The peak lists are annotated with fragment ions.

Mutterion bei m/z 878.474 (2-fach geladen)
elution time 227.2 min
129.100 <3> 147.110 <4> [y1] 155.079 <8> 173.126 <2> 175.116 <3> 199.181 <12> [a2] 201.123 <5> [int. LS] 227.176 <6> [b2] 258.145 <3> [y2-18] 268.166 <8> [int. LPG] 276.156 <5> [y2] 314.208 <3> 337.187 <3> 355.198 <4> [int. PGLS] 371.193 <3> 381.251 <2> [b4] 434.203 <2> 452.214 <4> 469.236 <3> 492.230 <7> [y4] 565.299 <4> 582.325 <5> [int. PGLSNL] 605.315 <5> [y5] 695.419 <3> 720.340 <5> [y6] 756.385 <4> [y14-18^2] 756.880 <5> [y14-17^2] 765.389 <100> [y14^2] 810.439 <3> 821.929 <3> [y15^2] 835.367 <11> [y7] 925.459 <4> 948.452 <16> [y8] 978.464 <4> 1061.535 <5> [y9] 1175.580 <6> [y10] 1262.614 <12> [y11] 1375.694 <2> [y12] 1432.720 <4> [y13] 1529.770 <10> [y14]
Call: LLPGLSNLIDDISEEK (confidence 99%)
Molecular formula: C77H130N18O28
Monoisotopic mass: 1754.9302 Da
Peptide ends: one end was not made by the enzyme

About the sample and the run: Recorded for this sample: organism: Synechococcus; treatment: cyanophage infection. Protein digestion was performed with trypsin. These are HCD spectra acquired on Q Exactive.